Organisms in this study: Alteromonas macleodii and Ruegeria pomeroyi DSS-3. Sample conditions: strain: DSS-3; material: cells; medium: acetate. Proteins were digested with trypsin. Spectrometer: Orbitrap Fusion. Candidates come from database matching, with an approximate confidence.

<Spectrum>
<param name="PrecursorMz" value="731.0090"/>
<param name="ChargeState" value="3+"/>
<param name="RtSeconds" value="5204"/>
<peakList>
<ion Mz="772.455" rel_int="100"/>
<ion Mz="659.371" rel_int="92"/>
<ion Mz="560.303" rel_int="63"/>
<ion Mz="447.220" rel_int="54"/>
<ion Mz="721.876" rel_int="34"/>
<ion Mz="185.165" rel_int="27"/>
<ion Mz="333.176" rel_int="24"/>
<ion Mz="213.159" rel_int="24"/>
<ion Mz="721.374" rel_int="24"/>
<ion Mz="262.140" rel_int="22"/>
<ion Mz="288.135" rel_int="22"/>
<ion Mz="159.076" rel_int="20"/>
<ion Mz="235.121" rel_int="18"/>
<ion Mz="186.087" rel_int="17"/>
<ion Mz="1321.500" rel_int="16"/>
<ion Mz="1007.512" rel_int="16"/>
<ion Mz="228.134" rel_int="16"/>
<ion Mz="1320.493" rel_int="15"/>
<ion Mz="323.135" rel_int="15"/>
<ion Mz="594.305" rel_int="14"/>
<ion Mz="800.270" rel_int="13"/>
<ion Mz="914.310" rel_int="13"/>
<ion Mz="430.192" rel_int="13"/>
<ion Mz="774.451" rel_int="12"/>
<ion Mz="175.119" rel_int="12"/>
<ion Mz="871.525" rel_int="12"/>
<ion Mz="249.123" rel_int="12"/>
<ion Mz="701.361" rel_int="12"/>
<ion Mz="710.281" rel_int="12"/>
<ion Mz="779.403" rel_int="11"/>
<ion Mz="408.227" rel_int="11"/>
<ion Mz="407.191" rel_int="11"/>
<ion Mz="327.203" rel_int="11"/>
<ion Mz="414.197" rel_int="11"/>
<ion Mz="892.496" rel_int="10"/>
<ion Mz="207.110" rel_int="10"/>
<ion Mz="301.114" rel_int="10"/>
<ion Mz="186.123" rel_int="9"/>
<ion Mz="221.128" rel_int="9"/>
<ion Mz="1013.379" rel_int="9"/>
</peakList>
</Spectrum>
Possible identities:
#1 ASFTPHMDM[Oxidation]GDNVIVINADK (confidence 0.45)
#2 ASFTPHM[Oxidation]DMGDNVIVINADK (confidence 0.40)
Localization is not certain.
From protein: Large ribosomal subunit protein uL13 (rplM, Q5LSS5); Location: 42-61; Precursor neutral mass: 2190.005 Da
Labelled peaks (best match):
m/z 159.08: b(2)
m/z 185.17: internal VI-CO
m/z 186.09: internal NA
m/z 213.16: internal VI
m/z 221.13: internal FT-CO
m/z 228.13: internal IN
m/z 235.12: internal PH
m/z 249.12: internal FT
m/z 262.14: y(2)
m/z 288.14: b(3)-H2O
m/z 301.11: internal NAD
m/z 327.20: internal NVI
m/z 333.18: y(3)
m/z 407.19: b(4)
m/z 414.20: internal INAD
m/z 430.19: y(4)-NH3
m/z 447.22: y(4)
m/z 560.30: y(5)
m/z 659.37: y(6)
m/z 710.28: b(13)^2
m/z 772.46: y(7)
m/z 871.53: y(8)
m/z 1320.49: b(12)
m/z 1321.50: b(12) M+1